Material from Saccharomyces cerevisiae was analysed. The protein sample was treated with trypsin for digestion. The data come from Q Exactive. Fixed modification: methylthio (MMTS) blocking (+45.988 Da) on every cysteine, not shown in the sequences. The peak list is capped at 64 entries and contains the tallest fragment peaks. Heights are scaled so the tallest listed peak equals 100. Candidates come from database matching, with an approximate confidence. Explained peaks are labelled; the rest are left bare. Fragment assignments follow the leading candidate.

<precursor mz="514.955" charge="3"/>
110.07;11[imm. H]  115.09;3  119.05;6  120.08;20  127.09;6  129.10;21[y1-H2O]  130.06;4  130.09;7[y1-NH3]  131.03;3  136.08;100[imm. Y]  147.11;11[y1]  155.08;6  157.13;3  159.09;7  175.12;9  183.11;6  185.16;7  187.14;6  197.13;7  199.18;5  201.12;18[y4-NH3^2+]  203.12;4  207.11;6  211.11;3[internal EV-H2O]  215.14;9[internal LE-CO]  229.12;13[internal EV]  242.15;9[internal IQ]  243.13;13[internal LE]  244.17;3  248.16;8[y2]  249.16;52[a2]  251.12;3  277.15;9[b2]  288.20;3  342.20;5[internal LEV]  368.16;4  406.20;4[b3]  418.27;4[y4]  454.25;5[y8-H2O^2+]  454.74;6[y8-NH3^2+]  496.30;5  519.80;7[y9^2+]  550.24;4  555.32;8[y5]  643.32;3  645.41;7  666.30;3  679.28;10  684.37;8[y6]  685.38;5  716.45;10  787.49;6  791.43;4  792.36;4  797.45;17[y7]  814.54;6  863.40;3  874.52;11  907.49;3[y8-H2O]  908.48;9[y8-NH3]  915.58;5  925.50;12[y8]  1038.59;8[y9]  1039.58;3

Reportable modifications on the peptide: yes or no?
No, there is none to report.

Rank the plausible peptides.
* YLEVIQLEHAVTK | 99%